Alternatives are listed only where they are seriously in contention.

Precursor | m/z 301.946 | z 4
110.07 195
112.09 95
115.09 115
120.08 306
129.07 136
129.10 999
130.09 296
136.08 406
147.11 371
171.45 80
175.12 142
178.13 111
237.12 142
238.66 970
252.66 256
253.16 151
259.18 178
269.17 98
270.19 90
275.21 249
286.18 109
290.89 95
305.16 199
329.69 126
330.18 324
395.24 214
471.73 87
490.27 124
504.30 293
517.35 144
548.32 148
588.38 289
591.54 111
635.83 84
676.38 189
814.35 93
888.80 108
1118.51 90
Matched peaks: 147.11 [y1 +K] | 517.35 [y4 +TLR] | 259.18 [y4^2] | 588.38 [y5 +A] | 270.19 [b2 +IR] | 504.30 [b4 +PH] | 252.66 [b4^2] | 395.24 [b7^2 +IAT] | 129.10 [y1-H2O] | 130.09 [y1-NH3] | 286.18 [y2-NH3] | 253.16 [b2-NH3] | 175.12 [b3-H2O^2] | 110.07 [imm. H] | 112.09 [imm. R-NH3]
Candidate: IRPHIATLRK (confidence 99%)
Calculated monoisotopic mass: 1203.7564 Da
Cleavages seen: 6 of 9
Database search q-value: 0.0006
Measured neutral mass: 1203.755 Da

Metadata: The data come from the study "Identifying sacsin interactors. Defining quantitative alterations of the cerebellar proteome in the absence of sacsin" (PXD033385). Organisms in this study: Homo sapiens and Mus musculus. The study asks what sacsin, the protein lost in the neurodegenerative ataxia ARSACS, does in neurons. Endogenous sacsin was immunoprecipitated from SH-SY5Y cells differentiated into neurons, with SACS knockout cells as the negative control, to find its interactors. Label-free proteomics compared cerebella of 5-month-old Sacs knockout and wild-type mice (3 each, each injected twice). Sample conditions: strain: C57BL/6; material: cerebellum; genotype: Sacs knockout; extract: whole tissue lysate (8 M urea); method: Orbitrap Exploris 480. Digestion of the proteins employed trypsin. The fragmentation method was HCD.